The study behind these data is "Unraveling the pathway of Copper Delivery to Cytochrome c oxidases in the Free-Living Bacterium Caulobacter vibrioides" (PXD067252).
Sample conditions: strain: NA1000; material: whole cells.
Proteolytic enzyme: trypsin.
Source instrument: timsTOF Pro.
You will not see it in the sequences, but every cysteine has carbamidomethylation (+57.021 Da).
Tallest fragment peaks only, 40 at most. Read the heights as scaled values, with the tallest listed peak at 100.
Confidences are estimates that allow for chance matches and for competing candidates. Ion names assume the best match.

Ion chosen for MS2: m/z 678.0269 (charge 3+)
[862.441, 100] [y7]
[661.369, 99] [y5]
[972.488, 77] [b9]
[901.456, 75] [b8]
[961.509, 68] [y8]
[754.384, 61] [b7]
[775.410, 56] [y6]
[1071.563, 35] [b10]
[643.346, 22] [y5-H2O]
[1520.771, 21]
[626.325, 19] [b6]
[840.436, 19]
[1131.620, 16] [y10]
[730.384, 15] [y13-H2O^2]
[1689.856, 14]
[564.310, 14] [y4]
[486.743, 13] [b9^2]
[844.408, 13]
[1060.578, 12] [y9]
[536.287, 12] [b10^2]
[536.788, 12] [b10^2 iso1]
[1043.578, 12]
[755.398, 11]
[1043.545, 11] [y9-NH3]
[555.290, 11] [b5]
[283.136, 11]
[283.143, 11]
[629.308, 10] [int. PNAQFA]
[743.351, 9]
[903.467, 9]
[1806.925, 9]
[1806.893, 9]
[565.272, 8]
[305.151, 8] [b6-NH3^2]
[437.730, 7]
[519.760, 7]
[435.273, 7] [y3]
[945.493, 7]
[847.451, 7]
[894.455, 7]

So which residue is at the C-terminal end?
That is arginine (R).

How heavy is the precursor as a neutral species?
Take the m/z, subtract 1.00728, multiply what remains by 3, and you get 2031.059 Da.

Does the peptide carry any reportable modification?
The answer is no.

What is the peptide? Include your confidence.
KTNPNAQFAVVSNPEFLR (0.99)

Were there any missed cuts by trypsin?
Total missed: 1 (after K1).